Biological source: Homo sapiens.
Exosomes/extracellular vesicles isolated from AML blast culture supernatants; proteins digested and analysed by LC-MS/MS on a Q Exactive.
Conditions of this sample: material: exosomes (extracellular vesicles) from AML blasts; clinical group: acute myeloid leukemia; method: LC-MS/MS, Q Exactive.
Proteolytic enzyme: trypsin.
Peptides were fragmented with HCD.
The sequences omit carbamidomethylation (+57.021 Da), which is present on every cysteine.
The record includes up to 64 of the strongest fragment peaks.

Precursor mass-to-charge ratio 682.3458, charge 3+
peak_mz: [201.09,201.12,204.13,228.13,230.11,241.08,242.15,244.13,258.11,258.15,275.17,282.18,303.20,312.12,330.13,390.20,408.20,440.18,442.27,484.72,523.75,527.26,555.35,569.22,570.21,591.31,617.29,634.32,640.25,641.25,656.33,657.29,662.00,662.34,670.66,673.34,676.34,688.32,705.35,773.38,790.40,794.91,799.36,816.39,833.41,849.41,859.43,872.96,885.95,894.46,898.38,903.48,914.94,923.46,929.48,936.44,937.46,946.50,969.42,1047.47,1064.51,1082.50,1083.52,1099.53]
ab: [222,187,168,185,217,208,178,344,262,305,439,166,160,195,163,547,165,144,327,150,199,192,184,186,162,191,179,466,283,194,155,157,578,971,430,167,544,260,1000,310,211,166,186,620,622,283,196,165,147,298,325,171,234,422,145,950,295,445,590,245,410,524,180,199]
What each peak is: 705.35 = y6, 833.41 = y7, 816.39 = y7-NH3, 969.42 = b9-NH3, 676.34 = prec-H2O+++, 1082.50 = b10-NH3, 634.32 = y5, 946.50 = y8, 442.27 = internal KEAL, 898.38 = b8-NH3, 258.15 = y2-H2O, 894.46 = y16++, 640.25 = b6-H2O, 258.11 = b2, 688.32 = y6-NH3, 201.09 = internal EA, 230.11 = a2, 241.08 = b2-NH3, 1099.53 = b10, 312.12 = b3-NH3, 641.25 = b6-NH3, 569.22 = b5-H2O, 617.29 = y5-NH3, 242.15 = internal LQ, 408.20 = y7-H2O++, 330.13 = internal EAE, 570.21 = b5-NH3, 484.72 = b9-H2O++, 885.95 = y16-NH3++, 929.48 = y8-NH3, 440.18 = b4-H2O
Peptide: QEAEEAKEALLQASRDQ[+0.9840]K
Assignment confidence: low, 50%
Next best: QEAEEAKEALLQASR[+0.9840]DQK (very low, 35%)
The fragments leave the site open.
Protein's organism: Homo sapiens